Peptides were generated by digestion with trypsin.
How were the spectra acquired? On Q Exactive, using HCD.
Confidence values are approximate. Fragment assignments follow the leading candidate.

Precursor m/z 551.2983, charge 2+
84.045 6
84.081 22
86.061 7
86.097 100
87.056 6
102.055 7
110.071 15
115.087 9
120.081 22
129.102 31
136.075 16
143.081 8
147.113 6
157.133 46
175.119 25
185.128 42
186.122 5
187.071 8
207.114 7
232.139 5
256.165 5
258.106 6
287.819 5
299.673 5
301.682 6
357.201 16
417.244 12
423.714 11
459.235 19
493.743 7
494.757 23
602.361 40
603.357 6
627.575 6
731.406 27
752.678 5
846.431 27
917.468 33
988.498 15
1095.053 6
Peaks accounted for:
- y1, 175.119
- y3, 417.244
- y5, 602.361
- y5 2+, 301.682
- y6, 731.406
- y7, 846.431
- y7 2+, 423.714
- y8, 917.468
- y8 2+, 459.235
- y9, 988.498
- y9 2+, 494.757
- b2, 185.128
- b3, 256.165
- y6-H2O 2+, 357.201
- a2, 157.133
- internal AA-CO, 115.087
- internal AA, 143.081
- internal GK, 186.122
- internal AD, 187.071
- internal AAD, 258.106
- Imm-E-H2O, 84.045
- Imm-K-NH3, 84.081
- Imm-L/I, 86.097
- Imm-E, 102.055
ID: LAADEGKLER [very strong]
Mods: none | Bonds covered: 7 of 9 | Observed mass: 1100.582 Da | Residues whose order the peaks leave open: G6-K7, L8-E9